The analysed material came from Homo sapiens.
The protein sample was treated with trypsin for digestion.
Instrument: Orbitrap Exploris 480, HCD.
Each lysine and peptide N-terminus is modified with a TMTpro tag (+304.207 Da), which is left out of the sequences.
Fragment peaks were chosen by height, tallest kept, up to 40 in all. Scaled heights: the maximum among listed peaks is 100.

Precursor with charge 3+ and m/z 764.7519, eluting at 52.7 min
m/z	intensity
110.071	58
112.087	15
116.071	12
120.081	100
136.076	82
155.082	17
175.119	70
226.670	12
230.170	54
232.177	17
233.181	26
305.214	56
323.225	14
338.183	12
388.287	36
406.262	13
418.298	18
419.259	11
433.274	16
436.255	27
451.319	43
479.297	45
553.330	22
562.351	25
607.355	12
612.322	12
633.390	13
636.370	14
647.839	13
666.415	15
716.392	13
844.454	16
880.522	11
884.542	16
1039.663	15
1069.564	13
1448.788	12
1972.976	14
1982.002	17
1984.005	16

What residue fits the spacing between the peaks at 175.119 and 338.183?
A difference of 163.064 is observed; it matches tyrosine (Y), residue mass 163.063.

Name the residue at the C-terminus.
Arginine, symbol R.

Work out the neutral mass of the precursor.
2291.234 Da; that is (m/z − 1.00728) times 3.

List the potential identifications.
TFYQMYDKGLVYR
Confidence: 99%

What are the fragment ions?
- 120.081: imm F
- 136.076: imm Y
- 175.119: y1
- 305.214: tag ion
- 553.330: b2
- 844.454: b4
- 1039.663: y6
- 112.087: imm R-17
- 716.392: b3
- 406.262: b1
- 607.355: y5
- 1448.788: y9
- 338.183: y2

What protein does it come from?
Isoleucine--tRNA ligase, mitochondrial (IARS2, Q9NSE4), residues 226 to 238.

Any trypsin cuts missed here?
1 left uncut: after K8.